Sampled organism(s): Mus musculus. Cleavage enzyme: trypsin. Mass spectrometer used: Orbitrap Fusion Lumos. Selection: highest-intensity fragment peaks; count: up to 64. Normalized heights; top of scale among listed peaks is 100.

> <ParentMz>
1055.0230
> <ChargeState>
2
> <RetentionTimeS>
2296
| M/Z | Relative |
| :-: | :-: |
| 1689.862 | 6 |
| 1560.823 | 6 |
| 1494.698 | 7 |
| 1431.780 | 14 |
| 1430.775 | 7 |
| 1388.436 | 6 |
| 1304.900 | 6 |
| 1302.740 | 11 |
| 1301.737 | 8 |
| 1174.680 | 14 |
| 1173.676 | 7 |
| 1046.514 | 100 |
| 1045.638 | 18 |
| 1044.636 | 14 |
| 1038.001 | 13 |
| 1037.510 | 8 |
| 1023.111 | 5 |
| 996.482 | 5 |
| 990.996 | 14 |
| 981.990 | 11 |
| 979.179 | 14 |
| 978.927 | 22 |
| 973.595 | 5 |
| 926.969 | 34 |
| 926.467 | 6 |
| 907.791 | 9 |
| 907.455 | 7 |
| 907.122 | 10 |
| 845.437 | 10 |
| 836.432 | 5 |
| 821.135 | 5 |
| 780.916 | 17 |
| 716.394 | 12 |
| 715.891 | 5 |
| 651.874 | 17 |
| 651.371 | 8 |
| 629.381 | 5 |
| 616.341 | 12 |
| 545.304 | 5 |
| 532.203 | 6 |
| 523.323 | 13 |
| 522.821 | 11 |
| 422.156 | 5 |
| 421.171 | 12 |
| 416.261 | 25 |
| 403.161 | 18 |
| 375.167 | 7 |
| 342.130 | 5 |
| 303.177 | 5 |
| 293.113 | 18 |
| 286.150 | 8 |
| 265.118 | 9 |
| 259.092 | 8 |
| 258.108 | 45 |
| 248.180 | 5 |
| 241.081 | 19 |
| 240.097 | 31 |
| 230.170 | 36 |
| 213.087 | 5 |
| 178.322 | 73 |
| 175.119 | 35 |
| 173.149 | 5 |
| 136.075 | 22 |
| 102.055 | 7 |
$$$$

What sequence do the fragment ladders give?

Neutral mass 2108.031 Da (precursor m/z 1055.0230, 2+).

The y-ion series, read from the C-terminus, with a start of 19.018 (water plus a proton):
y1 175.119: +156.101 = R
y2 303.177: +128.058 = Q
y3 416.261: +113.084 = L/I
y4 545.304: +129.043 = E
y5 616.341: +71.037 = A
y6 973.595: +357.254 = K(+229.16)
y7 1044.636: +71.041 = A
y8 1173.676: +129.040 = E
y9 1301.737: +128.061 = Q
y10 1430.775: +129.038 = E
From: last y ion; to: whole peptide (MH+); difference: 678.26 = an open gap

b ions, from the N-terminus, starting at a proton (1.007):
b2 258.108: +257.101 = a mass that would fit A + W, or E + Q
b3 421.171: +163.063 = Y

Across the two ladders, b 421.171 to the complement of y 1430.775: 258.10 = a gap consistent with E + E

Putting the steps together: [257.101 Da]Y[258.10 Da]EQEAK(tmt)AELQR. This is not a full sequence. Leu and Ile weigh the same, so both are written L.

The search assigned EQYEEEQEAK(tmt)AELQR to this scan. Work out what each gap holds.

257.101 Da is EQ, whose residues add up to 257.101.
258.10 Da is EE, whose residues add up to 258.085.
The peptide's calculated mass is 2108.022 Da.

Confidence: 0.99
Annotated peaks: 102.055 [a1], 136.075 [immonium Y], 175.119 [y1], 230.170 [intact tag], 240.097 [b2-18], 241.081 [b2-17], 258.108 [b2], 259.092 [internal EE], 265.118 [internal YE-28], 286.150 [y2-17], 293.113 [internal YE], 303.177 [y2], 403.161 [b3-18], 416.261 [y3], 421.171 [b3], 422.156 [internal YEE], 522.821 [y7^2], 523.323 [y7^2 M+1], 532.203 [b4-18], 545.304 [y4], 616.341 [y5], 629.381 [internal EAK(tmt)A], 651.371 [y9^2], 715.891 [y10^2], 926.467 [y13^2], 973.595 [y6], 981.990 [y14-17^2], 1044.636 [y7], 1045.638 [y7 M+1], 1046.514 [parent-17^2], 1173.676 [y8], 1301.737 [y9], 1302.740 [y9 M+1], 1430.775 [y10]